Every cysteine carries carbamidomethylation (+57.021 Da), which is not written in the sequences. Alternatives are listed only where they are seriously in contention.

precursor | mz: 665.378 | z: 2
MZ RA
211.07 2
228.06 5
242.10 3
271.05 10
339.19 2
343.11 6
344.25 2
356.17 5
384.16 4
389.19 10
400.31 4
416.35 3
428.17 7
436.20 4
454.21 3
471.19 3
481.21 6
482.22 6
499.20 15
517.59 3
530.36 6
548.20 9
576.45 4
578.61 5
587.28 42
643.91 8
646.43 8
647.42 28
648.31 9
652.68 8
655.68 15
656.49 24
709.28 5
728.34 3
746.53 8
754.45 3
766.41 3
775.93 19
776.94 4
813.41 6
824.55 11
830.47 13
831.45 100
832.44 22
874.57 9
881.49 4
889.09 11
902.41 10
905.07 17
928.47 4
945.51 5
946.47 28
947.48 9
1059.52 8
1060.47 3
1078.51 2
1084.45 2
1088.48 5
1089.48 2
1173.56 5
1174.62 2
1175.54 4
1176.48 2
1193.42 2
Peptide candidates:
#1 GVNLDPLGK[Label:13C(6)15N(2)]WSK[Label:13C(6)15N(2)]: very strong
Modifications: a heavy SILAC label on K9 and a heavy SILAC label on K12 | Matched intensity: 58% | Bond coverage: 9 of 11 | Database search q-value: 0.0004 | Protein match: 28S rRNA (cytosine(4447)-C(5))-methyltransferase (NOP2, P46087) | Taxon: Homo sapiens | Measured neutral mass: 1328.741 Da | Stretches of unproven order: G1-V2, P6-L7
Peak assignments:
y2	242.10
b3	271.05
a4	356.17
b4	384.16
y7^2	416.35
y3	428.17
a5	471.19
b5-18	481.21
b5	499.20
y9^2	530.36
y10^2	587.28
precursor-18^2	656.49
b7	709.28
b8	766.41
y7-18	813.41
y7	831.45
y7 M+1	832.44
b9	902.41
y8-18	928.47
y8	946.47
y8 M+1	947.48
y9	1059.52
y9 M+1	1060.47
b10	1088.48
b10 M+1	1089.48
y10	1173.56
y10 M+1	1174.62
b11	1175.54
b11 M+1	1176.48

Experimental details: This one is from Homo sapiens. Conditions of this sample: strain: 293T; material: cell lysate; extract: streptavidin affinity purification. Digestion protease: trypsin. Source instrument: LTQ Orbitrap Velos. Fragment m/z values are accurate only to about 0.5.